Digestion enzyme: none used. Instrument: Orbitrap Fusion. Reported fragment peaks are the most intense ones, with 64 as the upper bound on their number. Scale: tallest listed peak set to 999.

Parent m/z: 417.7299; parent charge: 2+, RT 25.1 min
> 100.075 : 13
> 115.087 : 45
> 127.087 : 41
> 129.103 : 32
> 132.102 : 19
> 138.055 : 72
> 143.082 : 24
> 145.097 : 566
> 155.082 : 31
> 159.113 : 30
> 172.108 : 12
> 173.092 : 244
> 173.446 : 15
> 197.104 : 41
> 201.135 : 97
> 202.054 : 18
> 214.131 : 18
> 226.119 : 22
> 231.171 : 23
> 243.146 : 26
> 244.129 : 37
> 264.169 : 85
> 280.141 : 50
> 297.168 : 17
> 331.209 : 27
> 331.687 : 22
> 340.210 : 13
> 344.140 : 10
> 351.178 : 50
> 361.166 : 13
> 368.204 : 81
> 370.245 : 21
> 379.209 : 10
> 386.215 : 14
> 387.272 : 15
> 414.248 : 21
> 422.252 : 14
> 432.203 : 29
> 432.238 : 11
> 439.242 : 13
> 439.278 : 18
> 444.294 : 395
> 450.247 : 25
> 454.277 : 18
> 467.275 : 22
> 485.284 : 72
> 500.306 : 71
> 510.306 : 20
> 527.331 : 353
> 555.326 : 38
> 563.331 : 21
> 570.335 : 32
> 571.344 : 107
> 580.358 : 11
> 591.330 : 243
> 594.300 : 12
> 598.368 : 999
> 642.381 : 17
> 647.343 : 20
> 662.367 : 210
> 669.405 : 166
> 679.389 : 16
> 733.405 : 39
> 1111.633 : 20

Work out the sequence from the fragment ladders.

At charge 2+, a precursor m/z of 417.7299 gives a neutral mass of 833.445 Da.

y series, reading in from the C-terminus, initial value water plus a proton (19.018):
y1 132.102: +113.084 = L/I
y2 231.171: +99.069 = V
y3 387.272: +156.101 = R
y4 444.294: +57.022 = G
y5 591.330: +147.036 = M(+15.99)
y6 662.367: +71.037 = A
y7 733.405: +71.038 = A
From the final y ion to the full peptide (MH+): 101.05 = T

The b ions, taken from the N-terminus, build up from a proton (1.007):
b2 173.092: +172.085 = maybe A + T; order not shown
b3 244.129: +71.037 = A

Assigned peptide TAAM[Oxidation]GRVL, theoretical mass 833.443 Da. The masses do not tell L from I, so that choice is not read from the ladders.

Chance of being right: 0.99
Fragment annotation: 132.10 = y_1, 145.10 = a_2, 155.08 = b_2-H2O, 173.09 = b_2, 226.12 = b_3-H2O, 231.17 = y_2, 244.13 = b_3, 331.69 = y_6(2+), 361.17 = int M[Oxidation]GR, 370.25 = y_3-NH3, 387.27 = y_3, 432.20 = int AM[Oxidation]GR, 444.29 = y_4, 527.33 = y_5-CH4SO, 591.33 = y_5, 598.37 = y_6-CH4SO, 662.37 = y_6, 669.41 = y_7-CH4SO, 733.41 = y_7